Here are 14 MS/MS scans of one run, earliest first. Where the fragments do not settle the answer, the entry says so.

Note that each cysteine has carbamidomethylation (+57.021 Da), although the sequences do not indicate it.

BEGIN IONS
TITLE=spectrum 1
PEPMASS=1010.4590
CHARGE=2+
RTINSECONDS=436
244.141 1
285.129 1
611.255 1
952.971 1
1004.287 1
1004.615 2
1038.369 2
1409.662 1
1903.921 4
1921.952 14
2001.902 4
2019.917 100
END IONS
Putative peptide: RSS[Phospho]TVTSESNTVNSFAPR
Reliability: 40%
Alternatives: RSST[Phospho]VTSESNTVNSFAPR - 10%; RS[Phospho]STVTSESNTVNSFAPR - 5%
Fragment matches for the first candidate: b(2)+ = 244.141 | b(5)+ = 611.255 | y(13)+ = 1409.662 | p+ = 2019.917

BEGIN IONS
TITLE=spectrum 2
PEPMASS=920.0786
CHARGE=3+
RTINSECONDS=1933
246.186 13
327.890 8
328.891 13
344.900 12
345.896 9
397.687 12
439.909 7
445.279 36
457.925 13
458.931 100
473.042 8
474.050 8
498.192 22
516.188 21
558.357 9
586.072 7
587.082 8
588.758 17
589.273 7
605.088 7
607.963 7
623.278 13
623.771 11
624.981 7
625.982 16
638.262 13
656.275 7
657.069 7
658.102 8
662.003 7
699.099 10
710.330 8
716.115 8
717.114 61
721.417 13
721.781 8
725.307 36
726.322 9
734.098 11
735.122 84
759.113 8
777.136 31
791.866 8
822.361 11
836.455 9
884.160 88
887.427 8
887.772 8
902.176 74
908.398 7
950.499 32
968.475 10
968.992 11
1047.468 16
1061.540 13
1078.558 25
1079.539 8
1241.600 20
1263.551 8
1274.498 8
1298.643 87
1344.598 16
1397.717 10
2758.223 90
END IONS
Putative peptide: HAM[Oxidation]AASAS[Phospho]PPQESVGYQNDYIAQVK
Reliability: 95%
Modifications: oxidation on M3 and phosphorylation on S8; Cleavages seen: 13 of 24; Residues the ladder does not order: H1-A7, P9-E12, A22-Q23, V24-K25
Fragment matches: y(2)+ = 246.186 | y(4)+ = 445.279 | y(5)+ = 558.357 | b(12)-H3PO4++ = 588.758 | b(7)-H2O+ = 638.262 | b(7)+ = 656.275 | b(15)-H3PO4++ = 710.330 | y(6)+ = 721.417 | b(14)-H2O++ = 721.781 | b(8)-H3PO4+ = 725.307 | b(16)-H3PO4++ = 791.866 | b(9)-H3PO4+ = 822.361 | y(7)+ = 836.455 | p-H3PO4+++ = 887.427 | y(8)+ = 950.499 | y(17)++ = 968.475 | b(11)-H3PO4+ = 1047.468 | y(9)-NH3+ = 1061.540 | y(9)+ = 1078.558 | y(10)+ = 1241.600 | b(13)-H3PO4+ = 1263.551 | b(12)+ = 1274.498 | y(11)+ = 1298.643 | y(12)+ = 1397.717 | p+ = 2758.223

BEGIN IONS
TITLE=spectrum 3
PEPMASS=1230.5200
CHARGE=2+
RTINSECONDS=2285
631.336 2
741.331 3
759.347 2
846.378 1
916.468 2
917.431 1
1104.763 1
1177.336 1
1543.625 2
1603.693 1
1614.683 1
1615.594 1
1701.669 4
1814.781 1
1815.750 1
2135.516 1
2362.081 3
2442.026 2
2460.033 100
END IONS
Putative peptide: GSGEDSLLSADESES[Phospho]PTSGLNAEK
Reliability: 75%
Alternatives: GSGEDSLLSADES[Phospho]ESPTSGLNAEK - 15%
Fragment matches for the first candidate: y(6)+ = 631.336 | b(8)-H2O+ = 741.331 | b(8)+ = 759.347 | b(9)+ = 846.378 | y(9)+ = 916.468 | b(10)+ = 917.431 | y(14)+ = 1543.625 | y(16)-H3PO4+ = 1603.693 | y(16)+ = 1701.669 | y(17)+ = 1814.781

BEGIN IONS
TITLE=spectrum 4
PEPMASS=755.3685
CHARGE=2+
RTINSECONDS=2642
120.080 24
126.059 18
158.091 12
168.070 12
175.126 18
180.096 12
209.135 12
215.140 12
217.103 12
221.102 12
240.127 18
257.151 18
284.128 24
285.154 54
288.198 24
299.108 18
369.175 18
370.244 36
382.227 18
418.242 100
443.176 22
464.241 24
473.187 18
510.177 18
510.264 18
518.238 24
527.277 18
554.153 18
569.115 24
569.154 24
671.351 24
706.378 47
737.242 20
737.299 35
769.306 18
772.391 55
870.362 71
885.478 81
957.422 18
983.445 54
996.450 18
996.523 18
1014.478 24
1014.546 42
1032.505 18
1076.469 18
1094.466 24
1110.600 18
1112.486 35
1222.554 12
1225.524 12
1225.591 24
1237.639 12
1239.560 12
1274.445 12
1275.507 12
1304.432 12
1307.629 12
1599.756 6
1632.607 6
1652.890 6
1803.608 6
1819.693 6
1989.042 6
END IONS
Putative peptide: LGNIELTNS[Phospho]AELR
Reliability: 99%
Modifications: phosphorylation on S9; Cleavages seen: 6 of 12; Residues the ladder does not order: L1-N3, N8-E11, L12-R13
Fragment matches: y(1)-NH3+ = 158.091 | b(3)+ = 285.154 | y(2)+ = 288.198 | b(5)+ = 527.277 | y(6)-H3PO4+ = 671.351 | p-H3PO4++ = 706.378 | y(6)+ = 769.306 | y(7)-H3PO4+ = 772.391 | y(7)+ = 870.362 | y(8)-H3PO4+ = 885.478 | y(8)+ = 983.445 | b(10)-NH3+ = 1076.469 | y(9)-H2O+ = 1094.466 | y(9)+ = 1112.486 | y(10)+ = 1225.591 | b(12)-H3PO4+ = 1237.639

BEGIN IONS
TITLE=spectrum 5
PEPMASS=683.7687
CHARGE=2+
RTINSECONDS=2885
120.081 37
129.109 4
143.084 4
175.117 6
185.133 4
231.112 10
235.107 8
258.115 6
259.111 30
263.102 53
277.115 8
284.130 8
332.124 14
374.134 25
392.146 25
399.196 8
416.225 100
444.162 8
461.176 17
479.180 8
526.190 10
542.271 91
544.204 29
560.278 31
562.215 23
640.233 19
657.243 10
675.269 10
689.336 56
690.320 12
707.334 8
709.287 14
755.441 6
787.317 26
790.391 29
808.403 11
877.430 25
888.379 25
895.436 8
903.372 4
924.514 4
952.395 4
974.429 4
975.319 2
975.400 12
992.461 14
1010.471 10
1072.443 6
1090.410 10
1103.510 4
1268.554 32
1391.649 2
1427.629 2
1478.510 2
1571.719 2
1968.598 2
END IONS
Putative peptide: [Acetyl]-SFDSTFGS[Phospho]PGSR
Reliability: 99%
Modifications: acetylation on the N-terminus and phosphorylation on S8; Cleavages seen: 7 of 11; Residues the ladder does not order: S1-F2, G7-S8, P9-S11
Fragment matches: F immonium = 120.081 | y(1)+ = 175.117 | FD-CO internal = 235.107 | b(2)-H2O+ = 259.111 | FD internal = 263.102 | b(2)+ = 277.115 | b(3)-H2O+ = 374.134 | b(3)+ = 392.146 | y(4)-NH3+ = 399.196 | y(4)+ = 416.225 | b(4)-H2O+ = 461.176 | b(4)+ = 479.180 | y(6)-H3PO4+ = 542.271 | b(5)-H2O+ = 562.215 | y(6)+ = 640.233 | p-NH3++ = 675.269 | y(7)-H3PO4+ = 689.336 | b(6)-H2O+ = 709.287 | y(7)+ = 787.317 | y(8)-H3PO4+ = 790.391 | y(9)-H3PO4+ = 877.430 | y(9)+ = 975.400 | y(10)-H3PO4+ = 992.461 | y(10)+ = 1090.410

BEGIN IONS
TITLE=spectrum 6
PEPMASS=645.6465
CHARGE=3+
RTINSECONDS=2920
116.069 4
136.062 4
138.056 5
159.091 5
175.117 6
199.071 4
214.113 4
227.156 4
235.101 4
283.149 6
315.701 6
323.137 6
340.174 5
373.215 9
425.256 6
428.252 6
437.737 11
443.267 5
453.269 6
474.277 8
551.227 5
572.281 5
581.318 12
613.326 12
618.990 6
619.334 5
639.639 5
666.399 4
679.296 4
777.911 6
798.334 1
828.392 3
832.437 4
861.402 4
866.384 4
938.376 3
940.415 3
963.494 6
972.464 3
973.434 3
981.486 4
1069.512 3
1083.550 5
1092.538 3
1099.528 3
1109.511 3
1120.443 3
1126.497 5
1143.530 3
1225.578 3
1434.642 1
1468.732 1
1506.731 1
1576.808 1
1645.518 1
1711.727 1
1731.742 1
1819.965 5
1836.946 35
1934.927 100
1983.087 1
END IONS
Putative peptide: RGS[Phospho]GIQLGPDEDRWIR
Reliability: 99%
Modifications: phosphorylation on S3; Cleavages seen: 10 of 15; Residues the ladder does not order: R1-G2, G4-I5, G8-D10, W14-I15
Fragment matches: W immonium = 159.091 | y(1)+ = 175.117 | b(3)-H3PO4+ = 283.149 | y(4)++ = 315.701 | b(4)-H3PO4+ = 340.174 | y(5)++ = 373.215 | y(6)++ = 437.737 | y(3)+ = 474.277 | b(5)+ = 551.227 | y(9)++ = 572.281 | b(6)-H3PO4+ = 581.318 | p-H2O+++ = 639.639 | b(6)+ = 679.296 | y(13)++ = 777.911 | y(14)++ = 861.402 | b(10)-H3PO4+ = 963.494 | y(7)-NH3+ = 972.464 | y(8)-NH3+ = 1069.512 | b(11)-H3PO4+ = 1092.538 | p+ = 1934.927

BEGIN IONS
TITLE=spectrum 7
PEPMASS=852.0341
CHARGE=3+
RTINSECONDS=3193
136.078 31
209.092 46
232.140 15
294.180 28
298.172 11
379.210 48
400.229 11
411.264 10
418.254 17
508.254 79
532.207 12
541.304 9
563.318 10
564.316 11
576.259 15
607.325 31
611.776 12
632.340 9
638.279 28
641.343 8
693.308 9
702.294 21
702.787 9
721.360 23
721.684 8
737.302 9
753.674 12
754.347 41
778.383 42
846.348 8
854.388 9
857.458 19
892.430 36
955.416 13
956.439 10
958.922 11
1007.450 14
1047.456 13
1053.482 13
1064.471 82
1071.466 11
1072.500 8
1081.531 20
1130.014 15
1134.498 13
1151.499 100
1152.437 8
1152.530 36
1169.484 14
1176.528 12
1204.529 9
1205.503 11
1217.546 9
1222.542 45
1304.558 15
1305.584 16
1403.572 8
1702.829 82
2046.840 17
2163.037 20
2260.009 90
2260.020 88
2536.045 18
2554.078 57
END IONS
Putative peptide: T[Phospho]LTLETNNDSYASGDNGNVEFGR
Reliability: 50%
Alternatives: TLT[Phospho]LETNNDSYASGDNGNVEFGR - 40%
Fragment matches for the first candidate: Y immonium = 136.078 | y(2)+ = 232.140 | b(3)-H3PO4+ = 298.172 | y(3)+ = 379.210 | b(4)-H3PO4+ = 411.264 | y(4)+ = 508.254 | y(11)++ = 576.259 | y(5)+ = 607.325 | y(12)++ = 611.776 | b(5)+ = 638.279 | b(6)-H3PO4+ = 641.343 | y(13)++ = 693.308 | y(6)+ = 721.360 | y(7)+ = 778.383 | p-NH3+++ = 846.348 | y(8)+ = 892.430 | y(18)++ = 958.922 | y(9)+ = 1007.450 | y(10)-NH3+ = 1047.456 | y(10)+ = 1064.471 | y(20)-NH3++ = 1071.466 | y(11)-NH3+ = 1134.498 | y(11)+ = 1151.499 | b(10)-NH3+ = 1152.437 | b(10)+ = 1169.484 | y(12)-H2O+ = 1204.529 | y(12)-NH3+ = 1205.503 | y(12)+ = 1222.542 | b(12)-H3PO4+ = 1305.584 | b(12)+ = 1403.572 | b(19)+ = 2046.840 | y(21)+ = 2260.009 | p+ = 2554.078

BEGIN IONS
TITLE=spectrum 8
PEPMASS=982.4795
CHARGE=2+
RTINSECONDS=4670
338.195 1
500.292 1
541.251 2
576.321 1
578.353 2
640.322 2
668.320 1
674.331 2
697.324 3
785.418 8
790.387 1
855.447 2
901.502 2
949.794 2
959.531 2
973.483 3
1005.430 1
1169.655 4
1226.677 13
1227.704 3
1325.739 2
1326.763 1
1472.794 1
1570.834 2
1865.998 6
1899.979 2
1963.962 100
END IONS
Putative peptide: GVGT[Phospho]PM[Oxidation]VGPLSVVSSEPVR
Reliability: 90%
Modifications: phosphorylation on T4 and oxidation on M6; Cleavages seen: 7 of 18; Residues the ladder does not order: G1-T4, P9-L10, S11-S15, E16-R19
Fragment matches: y(4)+ = 500.292 | b(6)-H3PO4+ = 541.251 | y(11)-H2O++ = 576.321 | b(7)-H3PO4+ = 640.322 | b(8)-H3PO4+ = 697.324 | y(15)++ = 785.418 | y(8)-NH3+ = 855.447 | y(9)+ = 959.531 | p-H2O++ = 973.483 | b(10)+ = 1005.430 | y(11)+ = 1169.655 | y(12)+ = 1226.677 | y(13)+ = 1325.739 | y(14)+ = 1472.794 | p+ = 1963.962

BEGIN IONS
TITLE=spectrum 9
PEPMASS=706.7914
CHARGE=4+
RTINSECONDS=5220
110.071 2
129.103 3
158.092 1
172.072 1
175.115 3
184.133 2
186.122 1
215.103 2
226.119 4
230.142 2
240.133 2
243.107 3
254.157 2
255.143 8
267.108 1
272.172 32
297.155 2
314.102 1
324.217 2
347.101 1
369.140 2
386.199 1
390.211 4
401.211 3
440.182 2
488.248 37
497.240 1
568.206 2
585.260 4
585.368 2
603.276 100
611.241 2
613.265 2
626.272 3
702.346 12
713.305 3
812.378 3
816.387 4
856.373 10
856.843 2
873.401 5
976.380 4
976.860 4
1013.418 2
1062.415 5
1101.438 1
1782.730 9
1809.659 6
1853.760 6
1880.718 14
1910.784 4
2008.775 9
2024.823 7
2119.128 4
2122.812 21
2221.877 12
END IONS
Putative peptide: KQEEES[Phospho]VCEGEHESAAAGNVDSEPR
Reliability: 75%
Alternatives: KQEEESVCEGEHES[Phospho]AAAGNVDSEPR - 20%
Fragment matches for the first candidate: H immonium = 110.071 | y(1)-NH3+ = 158.092 | GN internal = 172.072 | VD internal = 215.103 | b(2)-NH3+ = 240.133 | y(2)-NH3+ = 255.143 | EH internal = 267.108 | y(2)+ = 272.172 | CEG internal = 347.101 | b(3)+ = 386.199 | y(3)+ = 401.211 | y(4)+ = 488.248 | b(4)-H2O+ = 497.240 | y(5)-H2O+ = 585.260 | y(5)+ = 603.276 | b(5)-H2O+ = 626.272 | y(6)+ = 702.346 | b(6)-H3PO4+ = 713.305 | b(7)-H3PO4+ = 812.378 | y(7)+ = 816.387 | y(8)-NH3+ = 856.373 | y(8)+ = 873.401 | b(17)++ = 976.380 | b(9)-H3PO4+ = 1101.438 | b(16)-H3PO4+ = 1782.730 | b(15)+ = 1809.659 | b(17)-H3PO4+ = 1853.760 | b(16)+ = 1880.718 | b(18)-H3PO4+ = 1910.784 | b(18)+ = 2008.775 | b(19)-H3PO4+ = 2024.823 | b(19)+ = 2122.812 | b(20)+ = 2221.877

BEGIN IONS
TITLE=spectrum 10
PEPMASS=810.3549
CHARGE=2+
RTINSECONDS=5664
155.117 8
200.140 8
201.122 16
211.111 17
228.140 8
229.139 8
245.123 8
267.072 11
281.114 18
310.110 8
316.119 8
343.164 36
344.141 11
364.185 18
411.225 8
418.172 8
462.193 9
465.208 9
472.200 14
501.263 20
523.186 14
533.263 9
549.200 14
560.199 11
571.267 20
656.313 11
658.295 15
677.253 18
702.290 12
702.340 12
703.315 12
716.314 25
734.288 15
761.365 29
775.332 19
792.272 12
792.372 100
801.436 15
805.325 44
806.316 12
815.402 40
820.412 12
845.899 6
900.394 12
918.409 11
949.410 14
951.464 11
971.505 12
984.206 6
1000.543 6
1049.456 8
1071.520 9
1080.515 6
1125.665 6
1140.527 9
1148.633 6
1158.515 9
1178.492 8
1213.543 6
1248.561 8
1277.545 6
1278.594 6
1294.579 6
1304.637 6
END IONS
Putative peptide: NLDVEMIQQSYT[Phospho]V
Reliability: 80%
Alternatives: NLDVEMIQQS[Phospho]YTV - 10%; NLDVEMIQQSY[Phospho]TV - 5%
Fragment matches for the first candidate: a(2)+ = 200.140 | y(2)-H3PO4+ = 201.122 | b(2)-NH3+ = 211.111 | b(2)+ = 228.140 | b(3)+ = 343.164 | y(3)-H3PO4+ = 364.185 | y(4)+ = 549.200 | b(5)+ = 571.267 | y(5)+ = 677.253 | p-H3PO4++ = 761.365 | y(6)+ = 805.325 | b(7)+ = 815.402 | y(7)-H3PO4+ = 820.412 | y(7)-H2O+ = 900.394 | y(7)+ = 918.409 | y(8)-H3PO4+ = 951.464 | y(8)+ = 1049.456 | b(9)+ = 1071.520 | y(9)-H3PO4+ = 1080.515 | b(10)-H2O+ = 1140.527 | y(9)+ = 1178.492 | y(10)+ = 1277.545 | y(11)-H3PO4+ = 1294.579

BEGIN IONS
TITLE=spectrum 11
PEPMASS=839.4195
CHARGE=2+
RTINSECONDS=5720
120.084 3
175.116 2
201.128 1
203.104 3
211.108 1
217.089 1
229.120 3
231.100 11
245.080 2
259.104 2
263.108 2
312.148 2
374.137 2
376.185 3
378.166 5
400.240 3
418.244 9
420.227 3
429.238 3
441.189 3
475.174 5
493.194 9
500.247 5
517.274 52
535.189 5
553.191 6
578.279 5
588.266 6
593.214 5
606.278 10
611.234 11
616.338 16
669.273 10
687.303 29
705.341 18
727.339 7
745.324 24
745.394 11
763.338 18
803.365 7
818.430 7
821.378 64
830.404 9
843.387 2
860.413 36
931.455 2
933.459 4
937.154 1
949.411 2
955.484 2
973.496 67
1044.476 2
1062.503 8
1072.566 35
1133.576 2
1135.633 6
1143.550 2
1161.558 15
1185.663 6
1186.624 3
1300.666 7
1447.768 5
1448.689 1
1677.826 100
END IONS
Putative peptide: TEFDLVLDEVPSSAR
Reliability: 99%
Modifications: none; Cleavages seen: 11 of 14; Residues the ladder does not order: T1-E2, S12-A14
Fragment matches: y(1)+ = 175.116 | a(2)+ = 203.104 | DL internal = 229.120 | b(2)+ = 231.100 | FDL internal = 376.185 | b(3)+ = 378.166 | y(4)+ = 420.227 | b(4)-H2O+ = 475.174 | b(4)+ = 493.194 | y(5)-NH3+ = 500.247 | y(5)+ = 517.274 | a(5)+ = 578.279 | b(5)-H2O+ = 588.266 | b(5)+ = 606.278 | y(6)+ = 616.338 | b(6)+ = 705.341 | y(7)+ = 745.394 | b(7)+ = 818.430 | p-H2O++ = 830.404 | y(8)-NH3+ = 843.387 | y(8)+ = 860.413 | b(8)+ = 933.459 | y(9)-H2O+ = 955.484 | y(9)+ = 973.496 | b(9)-H2O+ = 1044.476 | b(9)+ = 1062.503 | y(10)+ = 1072.566 | a(10)+ = 1133.576 | b(10)-H2O+ = 1143.550 | b(10)+ = 1161.558 | y(11)+ = 1185.663 | y(12)+ = 1300.666 | y(13)+ = 1447.768 | p+ = 1677.826

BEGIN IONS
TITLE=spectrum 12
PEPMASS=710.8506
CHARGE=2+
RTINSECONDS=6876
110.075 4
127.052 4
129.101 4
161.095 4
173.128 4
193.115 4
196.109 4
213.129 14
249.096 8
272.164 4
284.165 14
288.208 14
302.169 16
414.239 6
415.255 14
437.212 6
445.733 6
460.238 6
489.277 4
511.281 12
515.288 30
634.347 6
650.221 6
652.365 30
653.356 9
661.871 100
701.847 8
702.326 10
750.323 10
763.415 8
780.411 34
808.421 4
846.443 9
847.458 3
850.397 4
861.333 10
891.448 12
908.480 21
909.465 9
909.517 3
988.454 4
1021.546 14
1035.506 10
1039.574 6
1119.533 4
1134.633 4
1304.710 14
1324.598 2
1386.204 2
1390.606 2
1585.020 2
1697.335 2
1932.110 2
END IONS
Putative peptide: TSILQQHTGS[Phospho]LR
Reliability: 98%
Modifications: phosphorylation on S10; Cleavages seen: 6 of 11; Residues the ladder does not order: T1-I3, G9-S10, L11-R12
Fragment matches: a(2)+ = 161.095 | b(3)-H2O+ = 284.165 | y(2)+ = 288.208 | b(3)+ = 302.169 | y(4)-H3PO4+ = 414.239 | b(4)+ = 415.255 | y(9)-H3PO4++ = 511.281 | y(5)-H3PO4+ = 515.288 | y(6)-H3PO4+ = 652.365 | b(6)-H2O+ = 653.356 | p-H3PO4++ = 661.871 | p-H2O++ = 701.847 | p-NH3++ = 702.326 | y(6)+ = 750.323 | y(7)-H3PO4+ = 780.411 | b(7)+ = 808.421 | b(8)-H2O+ = 891.448 | y(8)-H3PO4+ = 908.480 | b(8)+ = 909.465 | y(8)-H2O+ = 988.454 | y(9)-H3PO4+ = 1021.546 | b(10)-H3PO4+ = 1035.506 | y(9)+ = 1119.533 | y(10)-H3PO4+ = 1134.633

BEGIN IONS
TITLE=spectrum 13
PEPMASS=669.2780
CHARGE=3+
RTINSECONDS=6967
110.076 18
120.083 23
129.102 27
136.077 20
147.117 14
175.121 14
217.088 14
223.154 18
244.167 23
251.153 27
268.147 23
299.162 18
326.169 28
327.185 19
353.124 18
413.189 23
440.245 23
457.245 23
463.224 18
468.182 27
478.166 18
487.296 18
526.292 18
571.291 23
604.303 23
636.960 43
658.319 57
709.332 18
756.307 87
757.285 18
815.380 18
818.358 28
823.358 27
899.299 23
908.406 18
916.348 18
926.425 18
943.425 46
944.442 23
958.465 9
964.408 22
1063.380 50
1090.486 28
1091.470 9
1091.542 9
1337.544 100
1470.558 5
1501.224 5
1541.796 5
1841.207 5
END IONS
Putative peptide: FQHLSNSEFCSNSGS[Phospho]PK
Reliability: 90%
Modifications: phosphorylation on S15; Cleavages seen: 6 of 16; Residues the ladder does not order: F1-H3, L4-E8, C10-S11, N12-S13, G14-S15, P16-K17
Fragment matches: y(1)-H2O+ = 129.102 | y(2)+ = 244.167 | b(3)+ = 413.189 | y(4)+ = 468.182 | y(7)-H3PO4+ = 658.319 | b(6)-H2O+ = 709.332 | y(8)-NH3+ = 899.299 | b(8)+ = 943.425 | y(9)+ = 1063.380 | b(9)+ = 1090.486 | b(11)+ = 1337.544

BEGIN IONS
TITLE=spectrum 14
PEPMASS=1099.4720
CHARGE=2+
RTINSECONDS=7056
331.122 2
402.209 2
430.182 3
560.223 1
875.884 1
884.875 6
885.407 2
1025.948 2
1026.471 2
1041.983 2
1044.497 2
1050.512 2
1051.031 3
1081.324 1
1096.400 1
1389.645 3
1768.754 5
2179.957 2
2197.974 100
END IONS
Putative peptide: SENVPTT[Phospho]PTPDAESETSKVE
Reliability: 45%
Alternatives: SENVPT[Phospho]TPTPDAESETSKVE - 5%
Fragment matches for the first candidate: b(3)+ = 331.122 | y(16)-H2O++ = 875.884 | y(16)++ = 884.875 | b(19)++ = 1025.948 | y(13)+ = 1389.645 | y(16)+ = 1768.754

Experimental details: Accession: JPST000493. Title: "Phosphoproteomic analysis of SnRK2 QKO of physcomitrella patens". Protease for the digest: trypsin. Instrument: TripleTOF 5600.